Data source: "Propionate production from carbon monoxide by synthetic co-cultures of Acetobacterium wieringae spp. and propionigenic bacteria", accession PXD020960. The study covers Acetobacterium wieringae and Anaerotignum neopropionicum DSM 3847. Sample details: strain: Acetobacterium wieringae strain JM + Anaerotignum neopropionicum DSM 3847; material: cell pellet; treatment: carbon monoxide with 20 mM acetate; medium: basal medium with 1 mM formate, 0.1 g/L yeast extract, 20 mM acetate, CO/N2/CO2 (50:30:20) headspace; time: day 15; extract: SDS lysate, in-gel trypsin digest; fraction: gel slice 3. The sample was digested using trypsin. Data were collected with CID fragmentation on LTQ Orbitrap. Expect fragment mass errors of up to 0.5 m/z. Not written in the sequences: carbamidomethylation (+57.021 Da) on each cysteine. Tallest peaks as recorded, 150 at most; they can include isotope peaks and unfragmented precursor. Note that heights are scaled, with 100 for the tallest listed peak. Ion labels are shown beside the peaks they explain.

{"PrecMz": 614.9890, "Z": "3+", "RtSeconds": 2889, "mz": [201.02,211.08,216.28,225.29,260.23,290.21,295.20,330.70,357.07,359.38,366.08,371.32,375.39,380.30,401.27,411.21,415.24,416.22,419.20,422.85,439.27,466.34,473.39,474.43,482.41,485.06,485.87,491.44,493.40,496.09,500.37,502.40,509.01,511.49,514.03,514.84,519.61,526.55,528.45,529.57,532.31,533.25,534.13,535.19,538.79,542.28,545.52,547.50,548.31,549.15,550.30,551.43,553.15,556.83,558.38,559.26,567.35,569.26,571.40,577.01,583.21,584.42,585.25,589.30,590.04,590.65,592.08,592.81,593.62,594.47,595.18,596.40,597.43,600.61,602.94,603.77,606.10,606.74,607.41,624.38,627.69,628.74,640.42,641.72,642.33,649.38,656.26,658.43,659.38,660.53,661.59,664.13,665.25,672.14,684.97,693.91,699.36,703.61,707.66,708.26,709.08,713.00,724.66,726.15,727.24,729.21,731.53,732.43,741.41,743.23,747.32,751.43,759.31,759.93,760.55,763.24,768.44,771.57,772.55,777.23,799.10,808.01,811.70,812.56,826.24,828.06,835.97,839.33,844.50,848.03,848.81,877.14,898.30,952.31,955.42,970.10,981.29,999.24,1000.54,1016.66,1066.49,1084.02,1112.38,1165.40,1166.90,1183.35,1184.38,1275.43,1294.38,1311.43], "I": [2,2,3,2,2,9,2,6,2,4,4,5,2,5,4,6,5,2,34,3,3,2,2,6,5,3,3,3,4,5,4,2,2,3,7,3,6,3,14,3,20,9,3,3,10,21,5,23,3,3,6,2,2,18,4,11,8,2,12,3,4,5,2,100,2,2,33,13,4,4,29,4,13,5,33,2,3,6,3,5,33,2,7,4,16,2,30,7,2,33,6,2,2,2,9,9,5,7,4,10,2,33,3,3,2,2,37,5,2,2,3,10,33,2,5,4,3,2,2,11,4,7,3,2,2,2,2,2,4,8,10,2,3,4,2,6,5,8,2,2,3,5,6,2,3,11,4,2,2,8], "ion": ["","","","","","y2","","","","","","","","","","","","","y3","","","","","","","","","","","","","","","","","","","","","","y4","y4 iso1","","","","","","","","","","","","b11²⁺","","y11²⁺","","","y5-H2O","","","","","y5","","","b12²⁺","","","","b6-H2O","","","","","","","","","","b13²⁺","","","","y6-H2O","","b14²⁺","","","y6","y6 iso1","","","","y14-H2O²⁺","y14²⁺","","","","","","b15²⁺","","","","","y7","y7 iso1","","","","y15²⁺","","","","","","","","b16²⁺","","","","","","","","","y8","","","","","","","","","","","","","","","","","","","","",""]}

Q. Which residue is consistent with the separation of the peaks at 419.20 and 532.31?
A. The distance between the peaks is 113.11, which fits the residue mass of leucine or isoleucine (L/I), 113.08.

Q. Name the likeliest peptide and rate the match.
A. {"EVLDGVLGDTLAAGLEDR": 0.99}